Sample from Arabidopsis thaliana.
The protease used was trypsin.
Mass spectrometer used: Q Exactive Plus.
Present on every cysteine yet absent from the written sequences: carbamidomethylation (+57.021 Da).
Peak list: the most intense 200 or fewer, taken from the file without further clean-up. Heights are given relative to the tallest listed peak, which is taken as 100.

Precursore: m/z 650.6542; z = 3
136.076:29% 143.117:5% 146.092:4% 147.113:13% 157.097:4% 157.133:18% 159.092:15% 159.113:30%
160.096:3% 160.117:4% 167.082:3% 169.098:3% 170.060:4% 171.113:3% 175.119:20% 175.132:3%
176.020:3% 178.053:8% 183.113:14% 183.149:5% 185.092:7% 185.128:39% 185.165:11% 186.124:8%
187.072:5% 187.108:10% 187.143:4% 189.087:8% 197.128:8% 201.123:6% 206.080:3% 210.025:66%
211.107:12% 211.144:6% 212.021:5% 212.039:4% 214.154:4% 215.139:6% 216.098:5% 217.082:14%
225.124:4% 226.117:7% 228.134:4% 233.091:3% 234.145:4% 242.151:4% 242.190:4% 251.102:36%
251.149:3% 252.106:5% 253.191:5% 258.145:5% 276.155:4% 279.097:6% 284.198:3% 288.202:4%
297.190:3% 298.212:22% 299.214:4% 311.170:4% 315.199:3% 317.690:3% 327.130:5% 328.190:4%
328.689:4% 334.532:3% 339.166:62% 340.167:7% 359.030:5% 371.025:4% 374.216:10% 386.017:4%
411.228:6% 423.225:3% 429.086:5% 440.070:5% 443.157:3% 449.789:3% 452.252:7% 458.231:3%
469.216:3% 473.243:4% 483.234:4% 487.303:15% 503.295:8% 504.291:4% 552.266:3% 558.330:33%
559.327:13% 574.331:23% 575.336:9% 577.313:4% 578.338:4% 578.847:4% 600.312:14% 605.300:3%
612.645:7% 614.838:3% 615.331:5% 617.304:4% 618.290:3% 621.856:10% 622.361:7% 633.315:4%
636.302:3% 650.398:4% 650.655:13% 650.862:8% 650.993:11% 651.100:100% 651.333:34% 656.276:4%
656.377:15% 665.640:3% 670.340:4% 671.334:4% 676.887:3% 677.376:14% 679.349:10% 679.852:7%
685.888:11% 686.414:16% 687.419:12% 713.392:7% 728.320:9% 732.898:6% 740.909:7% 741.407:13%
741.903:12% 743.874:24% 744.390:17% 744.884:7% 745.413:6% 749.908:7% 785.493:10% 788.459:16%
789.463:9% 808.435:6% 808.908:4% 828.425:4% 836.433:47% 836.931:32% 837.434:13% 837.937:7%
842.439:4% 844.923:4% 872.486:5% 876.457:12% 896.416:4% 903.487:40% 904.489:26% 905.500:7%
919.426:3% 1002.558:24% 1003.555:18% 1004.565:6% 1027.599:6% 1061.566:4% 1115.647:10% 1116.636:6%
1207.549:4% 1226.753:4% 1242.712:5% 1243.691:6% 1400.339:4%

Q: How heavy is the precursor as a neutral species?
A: Mass (neutral) 1948.941 Da, computed as (m/z − 1.00728) × 3.

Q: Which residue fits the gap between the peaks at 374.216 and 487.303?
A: They sit 113.087 apart, and that matches leucine or isoleucine (L/I) (residue mass 113.084).

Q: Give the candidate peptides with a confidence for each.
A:
#1 DYGKEEREAQWALAQR	0.99

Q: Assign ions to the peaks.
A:
* 136.076 = imm Y
* 159.092 = imm W
* 160.096 = imm W 13C
* 175.119 = y1
* 251.102 = a2
* 252.106 = a2 13C
* 279.097 = b2
* 374.216 = y3
* 487.303 = y4
* 558.330 = y5
* 614.838 = y10²⁺
* 650.655 = parent³⁺
* 650.993 = parent³⁺ 13C
* 670.340 = y11-H2O²⁺
* 679.349 = y11²⁺
* 679.852 = y11²⁺ 13C
* 743.874 = y12²⁺
* 836.433 = y14²⁺
* 836.931 = y14²⁺ 13C
* 837.434 = y14²⁺ 13C2
* 837.937 = y14²⁺ 13C3
* 872.486 = y7

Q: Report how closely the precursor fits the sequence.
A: We calculate m/z 650.6537, so the error is +0.8 ppm.